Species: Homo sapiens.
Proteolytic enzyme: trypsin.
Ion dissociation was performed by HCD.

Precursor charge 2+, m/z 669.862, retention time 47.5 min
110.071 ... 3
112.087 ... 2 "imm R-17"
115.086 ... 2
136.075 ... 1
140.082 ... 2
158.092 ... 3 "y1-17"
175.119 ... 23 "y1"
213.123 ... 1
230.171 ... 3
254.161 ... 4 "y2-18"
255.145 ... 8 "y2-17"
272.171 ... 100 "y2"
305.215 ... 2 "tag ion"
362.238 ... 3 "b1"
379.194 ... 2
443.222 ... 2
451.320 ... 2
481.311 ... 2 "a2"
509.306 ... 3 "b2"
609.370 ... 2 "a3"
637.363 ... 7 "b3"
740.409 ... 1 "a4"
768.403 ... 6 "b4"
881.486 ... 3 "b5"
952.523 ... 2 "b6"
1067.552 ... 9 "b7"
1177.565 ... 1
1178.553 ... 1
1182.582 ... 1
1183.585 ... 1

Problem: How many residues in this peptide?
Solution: The peptide is 9 residues long.

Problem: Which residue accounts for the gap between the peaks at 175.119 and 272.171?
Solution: The residue mass of proline (P) is 97.053, which matches the gap of 97.052.

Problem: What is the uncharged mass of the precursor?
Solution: 1337.709 Da; that is (m/z − 1.00728) times 2.

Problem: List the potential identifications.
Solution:
  (+304.21)-GFQMLADPR (firm)

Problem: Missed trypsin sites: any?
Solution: It has none.

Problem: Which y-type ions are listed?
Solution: y1 and y2.

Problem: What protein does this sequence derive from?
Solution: COMM domain-containing protein 3 (COMMD3, Q9UBI1), residues 10 to 18.